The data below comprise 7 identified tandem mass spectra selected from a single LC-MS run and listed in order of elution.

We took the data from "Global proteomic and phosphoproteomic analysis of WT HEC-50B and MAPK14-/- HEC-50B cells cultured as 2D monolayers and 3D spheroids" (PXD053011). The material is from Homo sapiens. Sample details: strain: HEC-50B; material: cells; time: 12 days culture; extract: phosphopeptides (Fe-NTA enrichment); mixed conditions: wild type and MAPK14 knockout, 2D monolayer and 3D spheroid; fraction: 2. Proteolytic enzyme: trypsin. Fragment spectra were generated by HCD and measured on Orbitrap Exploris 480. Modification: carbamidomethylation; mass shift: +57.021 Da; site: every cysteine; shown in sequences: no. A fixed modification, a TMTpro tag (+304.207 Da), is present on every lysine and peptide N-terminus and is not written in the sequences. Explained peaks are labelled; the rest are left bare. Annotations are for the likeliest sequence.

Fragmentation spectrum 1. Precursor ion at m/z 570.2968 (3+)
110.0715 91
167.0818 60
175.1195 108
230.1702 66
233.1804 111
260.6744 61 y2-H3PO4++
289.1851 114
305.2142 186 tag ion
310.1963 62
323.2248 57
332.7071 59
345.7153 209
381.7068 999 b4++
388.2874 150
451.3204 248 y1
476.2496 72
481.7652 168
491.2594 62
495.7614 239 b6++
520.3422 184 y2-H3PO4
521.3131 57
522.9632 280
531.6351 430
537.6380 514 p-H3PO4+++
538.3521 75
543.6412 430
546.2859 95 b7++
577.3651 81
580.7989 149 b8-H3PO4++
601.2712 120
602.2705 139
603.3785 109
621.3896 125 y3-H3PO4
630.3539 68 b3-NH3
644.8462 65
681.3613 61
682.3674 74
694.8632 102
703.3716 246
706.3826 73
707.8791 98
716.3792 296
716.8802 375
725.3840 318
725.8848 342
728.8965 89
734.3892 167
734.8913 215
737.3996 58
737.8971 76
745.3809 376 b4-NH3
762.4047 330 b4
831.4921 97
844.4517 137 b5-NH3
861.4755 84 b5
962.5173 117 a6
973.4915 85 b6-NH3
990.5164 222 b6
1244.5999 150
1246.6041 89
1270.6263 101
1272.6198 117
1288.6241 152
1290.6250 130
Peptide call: RGEDVETS(+79.97)K
Probability: 0.95
Error: -0.2 ppm
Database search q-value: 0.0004
Observed mass: 1707.869 Da
Stretches of unproven order: R1-D4

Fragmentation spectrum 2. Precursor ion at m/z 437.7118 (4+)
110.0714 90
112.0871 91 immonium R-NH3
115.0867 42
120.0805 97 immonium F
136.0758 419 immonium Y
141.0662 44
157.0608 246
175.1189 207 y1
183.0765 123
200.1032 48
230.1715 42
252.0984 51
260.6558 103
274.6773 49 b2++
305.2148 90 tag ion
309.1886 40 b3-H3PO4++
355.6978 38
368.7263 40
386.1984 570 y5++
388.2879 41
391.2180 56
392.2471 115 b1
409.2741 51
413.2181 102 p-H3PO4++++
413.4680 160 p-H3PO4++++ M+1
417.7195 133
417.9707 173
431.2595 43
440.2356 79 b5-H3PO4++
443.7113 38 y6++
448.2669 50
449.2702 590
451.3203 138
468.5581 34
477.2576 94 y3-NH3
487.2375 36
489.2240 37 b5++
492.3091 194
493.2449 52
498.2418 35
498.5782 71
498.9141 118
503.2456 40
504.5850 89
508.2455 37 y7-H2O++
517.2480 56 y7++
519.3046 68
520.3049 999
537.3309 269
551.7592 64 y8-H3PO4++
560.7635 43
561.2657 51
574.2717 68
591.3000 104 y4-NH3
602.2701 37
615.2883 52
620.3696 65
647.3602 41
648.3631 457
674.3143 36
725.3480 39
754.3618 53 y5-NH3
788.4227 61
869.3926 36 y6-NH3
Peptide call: SRS(+79.97)FDYNYRR
Probability: 0.98
Error: +1.0 ppm
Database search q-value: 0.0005
Observed mass: 1746.818 Da
Stretches of unproven order: Y6-R9

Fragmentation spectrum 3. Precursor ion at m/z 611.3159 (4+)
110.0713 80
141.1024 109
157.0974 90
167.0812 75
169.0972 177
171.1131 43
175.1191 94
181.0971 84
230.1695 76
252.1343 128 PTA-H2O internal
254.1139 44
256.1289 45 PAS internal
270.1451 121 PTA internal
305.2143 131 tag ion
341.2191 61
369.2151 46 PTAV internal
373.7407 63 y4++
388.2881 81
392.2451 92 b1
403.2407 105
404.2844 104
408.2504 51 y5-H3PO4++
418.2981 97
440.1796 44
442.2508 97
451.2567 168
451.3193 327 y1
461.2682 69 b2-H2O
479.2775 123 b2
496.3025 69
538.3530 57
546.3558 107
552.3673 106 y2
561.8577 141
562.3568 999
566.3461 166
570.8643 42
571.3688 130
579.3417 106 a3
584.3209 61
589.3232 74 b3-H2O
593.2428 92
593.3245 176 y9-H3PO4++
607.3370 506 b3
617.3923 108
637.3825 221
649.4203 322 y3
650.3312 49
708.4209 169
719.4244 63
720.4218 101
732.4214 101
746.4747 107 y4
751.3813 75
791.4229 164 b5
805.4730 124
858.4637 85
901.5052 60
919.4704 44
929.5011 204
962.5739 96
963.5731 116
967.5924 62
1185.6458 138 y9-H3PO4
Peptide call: SSQPSPTAVPASDS(+79.97)PPTK
Probability: 0.95
Lower-ranked matches: SSQPSPTAVPAS(+79.97)DSPPTK, 0.05
Error: +0.4 ppm
Observed mass: 2441.234 Da
Stretches of unproven order: P4-S5, P6-S14

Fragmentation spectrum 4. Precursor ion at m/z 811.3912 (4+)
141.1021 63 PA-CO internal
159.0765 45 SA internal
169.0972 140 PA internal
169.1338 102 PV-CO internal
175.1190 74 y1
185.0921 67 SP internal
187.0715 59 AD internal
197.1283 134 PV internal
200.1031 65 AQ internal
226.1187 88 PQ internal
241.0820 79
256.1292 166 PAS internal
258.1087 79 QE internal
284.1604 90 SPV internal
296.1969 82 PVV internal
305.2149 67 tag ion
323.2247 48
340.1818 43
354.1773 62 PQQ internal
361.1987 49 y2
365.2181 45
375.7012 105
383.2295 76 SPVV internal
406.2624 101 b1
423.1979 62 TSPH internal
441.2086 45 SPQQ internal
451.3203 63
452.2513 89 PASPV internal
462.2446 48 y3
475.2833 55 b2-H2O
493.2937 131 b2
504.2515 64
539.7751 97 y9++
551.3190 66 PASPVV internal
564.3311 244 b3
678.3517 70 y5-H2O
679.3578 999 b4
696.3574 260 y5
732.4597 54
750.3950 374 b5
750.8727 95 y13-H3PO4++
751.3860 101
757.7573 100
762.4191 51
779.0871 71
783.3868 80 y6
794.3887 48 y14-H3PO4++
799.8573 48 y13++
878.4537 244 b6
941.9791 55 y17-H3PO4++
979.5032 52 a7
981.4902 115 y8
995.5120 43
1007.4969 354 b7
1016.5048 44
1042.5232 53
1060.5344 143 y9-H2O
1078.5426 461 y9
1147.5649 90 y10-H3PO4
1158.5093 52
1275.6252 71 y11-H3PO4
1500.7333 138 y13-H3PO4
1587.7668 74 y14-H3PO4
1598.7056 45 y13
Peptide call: TSADAQEPASPVVSPQQS(+79.97)PPTSPHTWR
Probability: 0.99
Error: -0.3 ppm
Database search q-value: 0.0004
Observed mass: 3241.536 Da
Stretches of unproven order: P8-S14, P15-S18, P20-T21, P23-H24

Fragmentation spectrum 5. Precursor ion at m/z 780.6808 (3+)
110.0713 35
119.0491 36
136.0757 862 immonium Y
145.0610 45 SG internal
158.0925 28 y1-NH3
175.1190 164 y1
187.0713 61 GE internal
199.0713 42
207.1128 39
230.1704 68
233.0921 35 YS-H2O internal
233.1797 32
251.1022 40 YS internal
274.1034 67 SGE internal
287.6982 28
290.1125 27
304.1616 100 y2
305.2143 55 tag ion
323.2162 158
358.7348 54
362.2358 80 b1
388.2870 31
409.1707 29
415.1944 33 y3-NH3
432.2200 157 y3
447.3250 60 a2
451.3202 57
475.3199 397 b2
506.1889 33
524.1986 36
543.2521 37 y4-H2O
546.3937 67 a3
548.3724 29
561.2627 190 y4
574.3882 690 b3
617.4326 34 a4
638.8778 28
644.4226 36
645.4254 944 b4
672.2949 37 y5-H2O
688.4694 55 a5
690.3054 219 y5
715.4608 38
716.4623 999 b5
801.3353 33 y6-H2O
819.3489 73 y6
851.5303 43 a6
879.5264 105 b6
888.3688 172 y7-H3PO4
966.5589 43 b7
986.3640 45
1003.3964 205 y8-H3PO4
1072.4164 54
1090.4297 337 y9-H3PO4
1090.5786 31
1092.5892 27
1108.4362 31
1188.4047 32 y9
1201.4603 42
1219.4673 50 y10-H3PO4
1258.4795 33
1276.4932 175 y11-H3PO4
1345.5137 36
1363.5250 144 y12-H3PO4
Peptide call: GLVAAYSGESDS(+79.97)EEEQER
Probability: 0.99
Error: +3.4 ppm
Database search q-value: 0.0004
Observed mass: 2339.021 Da
Stretches of unproven order: G8-E9, S10-S12

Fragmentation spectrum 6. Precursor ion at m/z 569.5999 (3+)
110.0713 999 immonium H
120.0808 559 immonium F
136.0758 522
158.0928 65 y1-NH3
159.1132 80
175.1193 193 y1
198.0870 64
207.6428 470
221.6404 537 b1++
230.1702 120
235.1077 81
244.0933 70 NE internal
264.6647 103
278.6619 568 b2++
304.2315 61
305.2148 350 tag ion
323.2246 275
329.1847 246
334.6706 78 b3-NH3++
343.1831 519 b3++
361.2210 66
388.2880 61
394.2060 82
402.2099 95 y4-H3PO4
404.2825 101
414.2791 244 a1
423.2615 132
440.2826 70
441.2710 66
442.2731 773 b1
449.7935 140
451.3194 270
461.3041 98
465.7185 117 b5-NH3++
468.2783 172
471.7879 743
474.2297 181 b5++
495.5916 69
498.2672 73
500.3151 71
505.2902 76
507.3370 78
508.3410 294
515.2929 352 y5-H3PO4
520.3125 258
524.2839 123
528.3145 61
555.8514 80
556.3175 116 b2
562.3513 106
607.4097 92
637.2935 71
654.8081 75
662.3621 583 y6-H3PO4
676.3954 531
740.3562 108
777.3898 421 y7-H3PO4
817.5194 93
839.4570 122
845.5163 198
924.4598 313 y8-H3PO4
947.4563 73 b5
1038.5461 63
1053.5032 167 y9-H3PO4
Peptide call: HNEFDFIS(+79.97)GTR
Probability: 0.95
Error: -0.4 ppm
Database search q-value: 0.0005
Observed mass: 1705.778 Da
Stretches of unproven order: F4-D5, F6-T10

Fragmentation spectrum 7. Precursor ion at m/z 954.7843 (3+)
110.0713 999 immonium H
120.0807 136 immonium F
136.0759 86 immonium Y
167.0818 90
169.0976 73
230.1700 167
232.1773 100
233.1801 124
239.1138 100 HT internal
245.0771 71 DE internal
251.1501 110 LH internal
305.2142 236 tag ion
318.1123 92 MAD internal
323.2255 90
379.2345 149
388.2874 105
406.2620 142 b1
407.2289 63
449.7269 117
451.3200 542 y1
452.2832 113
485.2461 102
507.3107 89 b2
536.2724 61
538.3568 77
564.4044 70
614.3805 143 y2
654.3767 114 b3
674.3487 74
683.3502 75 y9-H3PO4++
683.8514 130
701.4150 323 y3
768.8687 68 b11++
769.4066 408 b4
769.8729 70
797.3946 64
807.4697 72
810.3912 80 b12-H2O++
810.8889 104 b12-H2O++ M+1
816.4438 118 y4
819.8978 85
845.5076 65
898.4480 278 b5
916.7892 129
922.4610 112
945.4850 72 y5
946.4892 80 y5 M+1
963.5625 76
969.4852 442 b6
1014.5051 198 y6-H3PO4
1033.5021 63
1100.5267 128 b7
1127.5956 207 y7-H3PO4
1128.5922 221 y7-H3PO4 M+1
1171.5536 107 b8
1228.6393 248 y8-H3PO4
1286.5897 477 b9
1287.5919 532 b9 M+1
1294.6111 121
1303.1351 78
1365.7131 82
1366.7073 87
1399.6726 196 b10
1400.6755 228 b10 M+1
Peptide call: TTFDEAMADLHTLS(+79.97)EDSYK
Probability: 0.98
Error: -0.6 ppm
Observed mass: 2861.331 Da
Stretches of unproven order: T12-S14